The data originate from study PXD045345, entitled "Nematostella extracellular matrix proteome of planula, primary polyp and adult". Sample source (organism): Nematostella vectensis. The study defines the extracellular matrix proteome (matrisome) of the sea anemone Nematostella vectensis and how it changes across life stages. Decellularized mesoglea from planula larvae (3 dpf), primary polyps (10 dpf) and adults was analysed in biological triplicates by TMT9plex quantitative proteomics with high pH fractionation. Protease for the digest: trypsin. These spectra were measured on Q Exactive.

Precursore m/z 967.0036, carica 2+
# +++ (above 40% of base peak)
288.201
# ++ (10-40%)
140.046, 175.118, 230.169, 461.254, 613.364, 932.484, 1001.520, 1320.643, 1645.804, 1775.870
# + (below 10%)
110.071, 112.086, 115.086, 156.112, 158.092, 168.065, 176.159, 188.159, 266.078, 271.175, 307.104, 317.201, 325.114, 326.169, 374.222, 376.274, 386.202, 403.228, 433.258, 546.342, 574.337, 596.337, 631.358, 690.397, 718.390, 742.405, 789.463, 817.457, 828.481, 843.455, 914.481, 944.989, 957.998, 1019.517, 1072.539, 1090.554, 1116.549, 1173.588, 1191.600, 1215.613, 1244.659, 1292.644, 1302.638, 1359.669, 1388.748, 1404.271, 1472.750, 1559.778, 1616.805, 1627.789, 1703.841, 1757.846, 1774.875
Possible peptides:
#1 (tmt)-SGSIGSVDSATEPLDIR (prob. 99%)
PTMs: a TMT 6/10/11-plex tag on the N-terminus
Precursor mass error: -4.0 ppm
Cleavages seen: 15 of 16
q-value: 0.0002
Taxon: Nematostella vectensis
Precursor neutral mass: 1931.993 Da
Order taken from the database: P13-L14
Fragment ions:
| m/z | ion |
|---|---|
| 112.086 | R-17 immonium |
| 158.092 | y1-17 |
| 175.118 | y1 |
| 230.169 | cleaved tag |
| 271.175 | y2-17 |
| 288.201 | y2 |
| 317.201 | b1 |
| 326.169 | internal PLD |
| 374.222 | b2 |
| 386.202 | y3-17 |
| 403.228 | y3 |
| 433.258 | a3 |
| 461.254 | b3 |
| 546.342 | a4 |
| 574.337 | b4 |
| 596.337 | y5-17 |
| 613.364 | y5 |
| 631.358 | b5 |
| 690.397 | a6 |
| 718.390 | b6 |
| 742.405 | y6 |
| 789.463 | a7 |
| 817.457 | b7 |
| 843.455 | y7 |
| 914.481 | y8 |
| 932.484 | b8 |
| 957.998 | prec-18^2 |
| 1001.520 | y9 |
| 1019.517 | b9 |
| 1072.539 | b10-18 |
| 1090.554 | b10 |
| 1116.549 | y10 |
| 1173.588 | b11-18 |
| 1191.600 | b11 |
| 1215.613 | y11 |
| 1292.644 | a12 |
| 1302.638 | y12 |
| 1320.643 | b12 |
| 1359.669 | y13 |
| 1472.750 | y14 |
| 1559.778 | y15 |
| 1616.805 | y16 |
| 1627.789 | b15-18 |
| 1645.804 | b15 |